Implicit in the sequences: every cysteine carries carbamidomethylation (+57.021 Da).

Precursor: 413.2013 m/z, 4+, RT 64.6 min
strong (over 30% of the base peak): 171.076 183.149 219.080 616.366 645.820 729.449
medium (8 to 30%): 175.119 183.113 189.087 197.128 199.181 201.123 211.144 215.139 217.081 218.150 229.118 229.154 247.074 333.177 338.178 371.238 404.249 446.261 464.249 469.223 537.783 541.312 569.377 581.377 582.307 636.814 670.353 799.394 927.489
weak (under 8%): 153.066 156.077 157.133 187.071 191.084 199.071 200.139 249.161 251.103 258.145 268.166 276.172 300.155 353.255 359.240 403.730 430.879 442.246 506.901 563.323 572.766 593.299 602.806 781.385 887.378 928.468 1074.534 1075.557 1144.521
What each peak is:
m/z 218.150: y2
m/z 404.249: y4
m/z 541.312: y5
m/z 670.353: y6
m/z 799.394: y7
m/z 927.489: y8
m/z 464.249: y8²⁺
m/z 537.783: y9²⁺
m/z 645.820: y11²⁺
m/z 430.879: y11³⁺
m/z 229.118: b2
m/z 200.139: y2-H2O
m/z 781.385: y7-H2O
m/z 593.299: y10-H2O²⁺
m/z 636.814: y11-H2O²⁺
m/z 201.123: a2
m/z 258.145: internal SVA
Possible sequences:
* LDMSEFKEEHSVAK (0.99)
Elemental formula: C71H112N18O25S; Calculated monoisotopic mass: 1648.7767 Da; Matched intensity: 26%; Cleavages seen: 9 of 13; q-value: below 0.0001; Source protein: Chaperone protein ClpB (clpB, O67588); Organism: Aquifex aeolicus; Observed mass: 1648.776 Da; Order not shown by the fragments: L1-D2, S4-E5, S11-V12, A13-K14

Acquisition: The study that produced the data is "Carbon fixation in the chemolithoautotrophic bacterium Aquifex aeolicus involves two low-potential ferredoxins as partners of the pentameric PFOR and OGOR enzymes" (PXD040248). In terms of species, the sample is from Aquifex aeolicus. Conditions of this sample: strain: VF5; material: cells; medium: SME mineral medium with thiosulfate under H2/CO2; time: late exponential phase; extract: total protein extract (5% SDS), S-Trap digestion. Proteolytic enzyme: trypsin. Fragmentation was carried out by HCD, with Q Exactive as the instrument.